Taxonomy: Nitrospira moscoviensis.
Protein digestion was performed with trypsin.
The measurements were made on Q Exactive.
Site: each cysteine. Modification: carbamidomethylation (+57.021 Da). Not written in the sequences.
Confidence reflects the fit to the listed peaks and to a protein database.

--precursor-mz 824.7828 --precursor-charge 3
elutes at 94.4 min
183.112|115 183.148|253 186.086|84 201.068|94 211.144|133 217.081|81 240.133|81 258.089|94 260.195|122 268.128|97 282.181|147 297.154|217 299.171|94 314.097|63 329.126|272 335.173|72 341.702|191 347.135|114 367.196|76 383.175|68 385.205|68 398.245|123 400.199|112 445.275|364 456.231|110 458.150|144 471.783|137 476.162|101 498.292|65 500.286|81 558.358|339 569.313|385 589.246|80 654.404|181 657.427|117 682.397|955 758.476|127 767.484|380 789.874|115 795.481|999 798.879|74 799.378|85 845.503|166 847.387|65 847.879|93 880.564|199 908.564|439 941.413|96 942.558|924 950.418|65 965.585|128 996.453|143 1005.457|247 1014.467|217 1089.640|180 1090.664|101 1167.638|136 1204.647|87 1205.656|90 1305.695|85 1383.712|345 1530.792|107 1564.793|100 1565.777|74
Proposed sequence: RGGNALLIIGSDTDFPSTVLGQIK (confidence 99%)
Modifications: none | Calculated monoisotopic mass: 2471.3384 Da | Intensity explained: 66% | Bonds covered: 16 of 23 | Protein: D-3-phosphoglycerate dehydrogenase (serA, A0A0K2GHQ9) | Organism: Nitrospira moscoviensis | Measured neutral mass: 2471.327 Da
Ion assignments: 795.481 [b8] | 682.397 [b7] | 942.558 [y9] | 908.564 [b9] | 569.313 [b6] | 767.484 [a8] | 445.275 [y4] | 1383.712 [b14] | 558.358 [y5] | 880.564 [a9] | 341.702 [b7^2+] | 654.404 [a7] | 845.503 [y8] | 471.783 [y9^2+] | 1167.638 [b12] | 965.585 [b10] | 758.476 [y7] | 398.245 [b8^2+] | 260.195 [y2] | 657.427 [y6] | 456.231 [b5] | 1530.792 [b15] | 1564.793 [y15] | 299.171 [int(NAL)] | 1205.656 [y11 iso1] | 1204.647 [y11] | 1305.695 [y12] | 186.086 [int(NA)] | 217.081 [int(DT)] | 385.205 [int(PSTV)] | 498.292 [int(PSTVL)]